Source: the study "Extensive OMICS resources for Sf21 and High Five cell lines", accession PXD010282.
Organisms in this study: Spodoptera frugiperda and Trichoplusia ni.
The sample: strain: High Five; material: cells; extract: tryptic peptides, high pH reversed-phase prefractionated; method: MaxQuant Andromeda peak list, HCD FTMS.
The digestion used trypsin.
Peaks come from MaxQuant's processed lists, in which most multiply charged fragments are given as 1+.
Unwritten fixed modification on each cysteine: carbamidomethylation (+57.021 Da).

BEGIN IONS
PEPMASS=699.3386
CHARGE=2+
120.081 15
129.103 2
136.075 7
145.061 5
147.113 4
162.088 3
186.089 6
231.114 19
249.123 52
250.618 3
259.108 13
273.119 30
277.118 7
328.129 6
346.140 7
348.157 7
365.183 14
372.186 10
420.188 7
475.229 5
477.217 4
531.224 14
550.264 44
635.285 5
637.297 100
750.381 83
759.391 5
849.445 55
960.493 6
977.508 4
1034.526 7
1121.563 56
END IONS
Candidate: EFSGQVISGQW(+31.99)K
Chance of being right: 90%
Modifications: dioxidation on W11; Calculated mass: 1396.6623 Da; Intensity explained: 90%; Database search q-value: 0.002; Order taken from the database: E1-F2, G9-Q10
Fragment matches:
| m/z | ion |
|---|---|
| 147.113 | y1 |
| 365.183 | y2 |
| 550.264 | y4 |
| 637.297 | y5 |
| 750.381 | y6 |
| 849.445 | y7 |
| 977.508 | y8 |
| 1034.526 | y9 |
| 1121.563 | y10 |
| 277.118 | b2 |
| 129.103 | y1-H2O |
| 348.157 | y2-NH3 |
| 475.229 | y3-H2O |
| 259.108 | b2-H2O |
| 346.140 | b3-H2O |
| 531.224 | b5-H2O |
| 249.123 | a2 |
| 145.061 | int SG |
| 186.089 | int GQ |
| 273.119 | int SGQ |
| 372.186 | int SGQV |
| 420.188 | int FSGQ |
| 120.081 | imm. F |